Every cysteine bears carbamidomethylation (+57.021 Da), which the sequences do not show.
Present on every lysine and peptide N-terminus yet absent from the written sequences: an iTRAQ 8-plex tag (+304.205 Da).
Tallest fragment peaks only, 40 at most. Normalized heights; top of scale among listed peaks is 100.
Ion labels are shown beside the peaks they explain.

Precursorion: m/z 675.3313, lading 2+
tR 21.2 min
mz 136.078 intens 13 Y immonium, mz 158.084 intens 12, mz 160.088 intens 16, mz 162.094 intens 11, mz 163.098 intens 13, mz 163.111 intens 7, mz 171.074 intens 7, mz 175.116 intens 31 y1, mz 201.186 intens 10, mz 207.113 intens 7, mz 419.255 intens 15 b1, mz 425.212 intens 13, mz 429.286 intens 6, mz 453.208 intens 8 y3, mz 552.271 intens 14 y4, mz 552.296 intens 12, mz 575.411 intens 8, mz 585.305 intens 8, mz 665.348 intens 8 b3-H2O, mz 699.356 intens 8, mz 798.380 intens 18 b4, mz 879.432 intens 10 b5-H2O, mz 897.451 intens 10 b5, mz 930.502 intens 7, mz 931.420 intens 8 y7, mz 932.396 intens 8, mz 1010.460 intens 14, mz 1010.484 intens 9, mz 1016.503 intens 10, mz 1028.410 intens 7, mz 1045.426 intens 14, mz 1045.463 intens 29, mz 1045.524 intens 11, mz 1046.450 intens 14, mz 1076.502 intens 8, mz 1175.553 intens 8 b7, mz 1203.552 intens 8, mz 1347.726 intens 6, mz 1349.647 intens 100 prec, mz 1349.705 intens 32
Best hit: NYTDVYDR - 98%
PTMs: only the fixed ones
Molecular formula: C52[13C]7H88N15[15N]O20
Monoisotopic mass: 1348.6566 Da
Error: -6.3 ppm
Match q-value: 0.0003
Neutral mass: 1348.648 Da
Stretches of unproven order: Y2-D4, Y6-D7

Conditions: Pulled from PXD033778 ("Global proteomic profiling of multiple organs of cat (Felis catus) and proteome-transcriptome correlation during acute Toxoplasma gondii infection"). This one is from Felis catus. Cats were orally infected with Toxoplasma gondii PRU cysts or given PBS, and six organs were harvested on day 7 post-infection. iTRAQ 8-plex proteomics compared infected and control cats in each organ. Conditions of this sample: time: 7 days post-infection. Digestion was done with trypsin. The spectra were recorded on TripleTOF 5600.